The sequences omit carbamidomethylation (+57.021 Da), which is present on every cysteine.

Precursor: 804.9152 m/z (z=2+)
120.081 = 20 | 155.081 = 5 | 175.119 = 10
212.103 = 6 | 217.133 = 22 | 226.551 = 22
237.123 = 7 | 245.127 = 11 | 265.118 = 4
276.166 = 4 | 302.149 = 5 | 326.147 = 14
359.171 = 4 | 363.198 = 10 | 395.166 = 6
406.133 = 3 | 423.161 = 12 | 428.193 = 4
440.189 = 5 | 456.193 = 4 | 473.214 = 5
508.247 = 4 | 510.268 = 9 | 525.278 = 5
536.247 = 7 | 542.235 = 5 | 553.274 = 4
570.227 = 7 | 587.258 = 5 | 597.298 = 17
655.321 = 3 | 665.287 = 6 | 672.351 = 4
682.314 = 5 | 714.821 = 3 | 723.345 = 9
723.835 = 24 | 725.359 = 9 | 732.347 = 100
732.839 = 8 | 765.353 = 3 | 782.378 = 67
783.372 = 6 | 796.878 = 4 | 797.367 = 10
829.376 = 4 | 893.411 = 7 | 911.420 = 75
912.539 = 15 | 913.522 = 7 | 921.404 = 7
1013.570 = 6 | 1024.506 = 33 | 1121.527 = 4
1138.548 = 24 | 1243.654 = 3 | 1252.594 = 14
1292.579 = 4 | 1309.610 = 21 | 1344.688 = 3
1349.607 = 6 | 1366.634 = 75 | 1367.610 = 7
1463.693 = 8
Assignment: TYTTETPLNSAAIAR
P(correct): 0.70
Measured neutral mass: 1607.816 Da
Interpreted peaks: y1 +R (175.119), y9 (912.539), y10 +T (1013.570), y12 +TE (1243.654), y13 +T (1344.688), b2 +TY (265.118), a2 (237.123)

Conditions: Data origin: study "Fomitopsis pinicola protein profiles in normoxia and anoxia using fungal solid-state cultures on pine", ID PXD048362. The sample was taken from Fomitopsis pinicola. Protease: trypsin. Which instrument? Orbitrap Exploris 480.